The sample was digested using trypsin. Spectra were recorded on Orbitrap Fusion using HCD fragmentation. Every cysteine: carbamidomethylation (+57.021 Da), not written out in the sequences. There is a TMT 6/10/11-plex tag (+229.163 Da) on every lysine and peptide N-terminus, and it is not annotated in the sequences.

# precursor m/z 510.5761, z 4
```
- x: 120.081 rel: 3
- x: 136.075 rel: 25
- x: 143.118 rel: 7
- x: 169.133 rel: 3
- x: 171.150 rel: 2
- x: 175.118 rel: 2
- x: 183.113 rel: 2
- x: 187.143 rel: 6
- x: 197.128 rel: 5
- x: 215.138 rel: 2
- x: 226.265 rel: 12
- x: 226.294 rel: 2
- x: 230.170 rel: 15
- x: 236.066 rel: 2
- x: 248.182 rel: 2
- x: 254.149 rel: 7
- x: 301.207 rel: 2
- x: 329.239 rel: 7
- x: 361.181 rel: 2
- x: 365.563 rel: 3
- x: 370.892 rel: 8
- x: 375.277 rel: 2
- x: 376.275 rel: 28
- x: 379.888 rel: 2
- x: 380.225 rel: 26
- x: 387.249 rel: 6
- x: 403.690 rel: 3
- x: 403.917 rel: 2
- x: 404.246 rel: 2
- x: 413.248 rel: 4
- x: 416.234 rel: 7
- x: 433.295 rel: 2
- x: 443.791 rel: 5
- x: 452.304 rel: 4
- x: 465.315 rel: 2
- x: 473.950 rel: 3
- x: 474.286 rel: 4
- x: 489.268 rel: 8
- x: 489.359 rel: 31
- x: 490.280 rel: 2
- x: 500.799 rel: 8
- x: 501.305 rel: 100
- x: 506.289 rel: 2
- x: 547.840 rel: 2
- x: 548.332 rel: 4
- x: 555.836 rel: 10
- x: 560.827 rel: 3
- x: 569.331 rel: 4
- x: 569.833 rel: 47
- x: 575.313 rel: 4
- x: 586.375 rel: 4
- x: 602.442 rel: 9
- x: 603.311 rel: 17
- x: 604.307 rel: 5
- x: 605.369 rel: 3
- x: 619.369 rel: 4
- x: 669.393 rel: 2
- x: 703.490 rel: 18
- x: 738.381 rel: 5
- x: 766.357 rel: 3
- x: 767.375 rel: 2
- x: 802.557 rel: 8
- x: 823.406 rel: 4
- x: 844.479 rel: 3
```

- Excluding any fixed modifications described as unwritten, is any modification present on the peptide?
  Yes, namely deamidation on N2.

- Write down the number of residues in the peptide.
  12 amino acid residues.

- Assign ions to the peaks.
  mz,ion
187.143,TI-CO internal
197.128,TI-H2O internal
215.138,TI internal
230.170,cleaved tag
301.207,b1
376.275,y1
380.225,b6+++
387.249,b3++
413.248,b7+++
416.234,b2
443.791,b4++
489.359,y2
501.305,b5++
560.827,b6-H2O++
569.833,b6++
586.375,N(deam)KL internal
602.442,y3
619.369,b7++
703.490,y4
802.557,y5

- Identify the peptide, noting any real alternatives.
  AN(deam)KLDHVVTIIK (confidence 0.99)

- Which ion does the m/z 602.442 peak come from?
  The signal at m/z 602.442 corresponds to y3, namely the last 3 residues (IIK), charge 1+.

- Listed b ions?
  b1, b2, b3, b4, b5, b6 and b7.

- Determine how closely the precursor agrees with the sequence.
  Theory gives m/z 510.5763; the error is then -0.3 ppm.

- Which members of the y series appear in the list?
  y1, y2, y3, y4 and y5.